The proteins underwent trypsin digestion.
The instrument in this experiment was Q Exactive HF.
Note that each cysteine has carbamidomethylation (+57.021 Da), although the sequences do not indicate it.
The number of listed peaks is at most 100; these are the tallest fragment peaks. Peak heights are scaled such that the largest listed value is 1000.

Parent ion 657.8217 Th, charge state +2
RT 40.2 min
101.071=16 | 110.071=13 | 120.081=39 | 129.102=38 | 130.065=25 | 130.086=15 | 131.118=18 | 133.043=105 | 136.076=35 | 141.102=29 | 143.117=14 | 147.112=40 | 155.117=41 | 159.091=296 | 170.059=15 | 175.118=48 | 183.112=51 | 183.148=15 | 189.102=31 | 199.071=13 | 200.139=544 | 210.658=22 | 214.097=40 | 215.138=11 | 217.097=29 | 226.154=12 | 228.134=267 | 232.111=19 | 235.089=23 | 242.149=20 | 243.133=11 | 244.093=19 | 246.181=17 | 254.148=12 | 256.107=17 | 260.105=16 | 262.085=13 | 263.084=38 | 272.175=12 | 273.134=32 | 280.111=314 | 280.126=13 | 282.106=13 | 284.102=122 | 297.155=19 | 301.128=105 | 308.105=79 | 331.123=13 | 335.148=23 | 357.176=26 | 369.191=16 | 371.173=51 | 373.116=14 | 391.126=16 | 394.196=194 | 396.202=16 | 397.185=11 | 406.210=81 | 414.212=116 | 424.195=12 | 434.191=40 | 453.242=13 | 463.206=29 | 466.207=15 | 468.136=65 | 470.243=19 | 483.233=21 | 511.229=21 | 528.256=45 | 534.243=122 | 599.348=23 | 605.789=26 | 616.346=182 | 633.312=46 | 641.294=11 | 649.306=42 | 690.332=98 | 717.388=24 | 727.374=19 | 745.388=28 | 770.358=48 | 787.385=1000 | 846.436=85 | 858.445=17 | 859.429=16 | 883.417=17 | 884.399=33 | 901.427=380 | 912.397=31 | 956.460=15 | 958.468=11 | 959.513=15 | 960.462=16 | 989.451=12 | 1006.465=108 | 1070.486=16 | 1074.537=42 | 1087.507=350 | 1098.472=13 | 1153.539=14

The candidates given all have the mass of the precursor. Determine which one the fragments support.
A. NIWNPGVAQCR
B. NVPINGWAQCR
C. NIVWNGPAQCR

Option A, NIWNPGVAQCR. The b and y ions that match come to 13 for A, 4 for B and 6 for C.

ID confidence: 99%
Peak assignments: 787.385 = y7, 200.139 = a2, 901.427 = y8, 1087.507 = y9, 159.091 = immonium W, 228.134 = b2, 394.196 = y7(2+), 534.243 = y4, 414.212 = b3, 133.043 = immonium C(cam), 301.128 = internal WN, 690.332 = y6, 175.118 = y1, 770.358 = y7-NH3, 633.312 = y5, 528.256 = b4, 649.306 = precursor-NH3(2+), 884.399 = y8-NH3, 273.134 = internal WN-CO, 463.206 = y3, 335.148 = y2, 511.229 = b4-NH3, 1070.486 = y9-NH3, 101.071 = immonium Q, 396.202 = b3-H2O, 453.242 = internal PGVAQ, 254.148 = internal PGV, 397.185 = b3-NH3
Likely interfering peptide: LQDLETLQAER, 2+, precursor 658.35. Ions: 242.149 = b2, 357.176 = b3, 717.388 = y6, 959.513 = y8, 1074.537 = y9